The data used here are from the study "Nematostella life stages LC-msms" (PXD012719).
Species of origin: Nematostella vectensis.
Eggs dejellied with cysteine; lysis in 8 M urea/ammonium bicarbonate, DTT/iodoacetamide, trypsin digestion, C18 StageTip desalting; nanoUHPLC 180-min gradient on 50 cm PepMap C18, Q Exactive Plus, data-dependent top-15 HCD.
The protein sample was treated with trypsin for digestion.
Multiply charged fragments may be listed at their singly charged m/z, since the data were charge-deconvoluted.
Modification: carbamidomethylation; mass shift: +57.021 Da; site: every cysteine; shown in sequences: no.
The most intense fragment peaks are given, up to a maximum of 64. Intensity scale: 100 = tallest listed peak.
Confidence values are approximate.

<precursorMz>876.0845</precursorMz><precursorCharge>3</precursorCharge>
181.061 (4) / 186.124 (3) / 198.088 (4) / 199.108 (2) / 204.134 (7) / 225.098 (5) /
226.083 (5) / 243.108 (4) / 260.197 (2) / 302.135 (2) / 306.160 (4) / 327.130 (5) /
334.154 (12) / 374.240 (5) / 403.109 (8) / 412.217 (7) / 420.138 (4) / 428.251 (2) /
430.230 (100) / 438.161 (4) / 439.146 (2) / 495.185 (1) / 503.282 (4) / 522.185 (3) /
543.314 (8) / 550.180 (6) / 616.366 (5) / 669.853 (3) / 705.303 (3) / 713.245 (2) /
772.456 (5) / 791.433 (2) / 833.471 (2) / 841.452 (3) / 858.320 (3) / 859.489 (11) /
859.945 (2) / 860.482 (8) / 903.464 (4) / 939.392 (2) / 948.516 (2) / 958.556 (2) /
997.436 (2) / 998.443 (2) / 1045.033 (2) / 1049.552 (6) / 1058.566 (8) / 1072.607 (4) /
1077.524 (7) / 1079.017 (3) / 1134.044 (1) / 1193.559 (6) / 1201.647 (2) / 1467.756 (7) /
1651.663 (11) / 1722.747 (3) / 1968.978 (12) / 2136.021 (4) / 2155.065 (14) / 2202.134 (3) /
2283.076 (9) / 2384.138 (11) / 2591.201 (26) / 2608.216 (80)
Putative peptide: QNTEGEYSHLEHENVSGVIENLK
Reliability: very high, 99%
PTMs: none | Formula: C111H172N32O42 | Theoretical neutral mass: 2625.2307 Da | Matched intensity: 23% | Bond coverage: 14 of 22 | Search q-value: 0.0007
What each peak is:
260.197 y(2)
374.240 y(3)
503.282 y(4)
616.366 y(5)
772.456 y(7)
859.489 y(8)
958.556 y(9)
1072.607 y(10)
1201.647 y(11)
669.853 y(12)²⁺
1467.756 y(13)
1077.524 y(19)²⁺
2283.076 y(20)
2384.138 y(21)
243.108 b(2)
2136.021 y(19)-H2O
225.098 b(2)-H2O
226.083 b(2)-NH3
327.130 b(3)-NH3
1651.663 b(14)-NH3
997.436 b(18)-NH3²⁺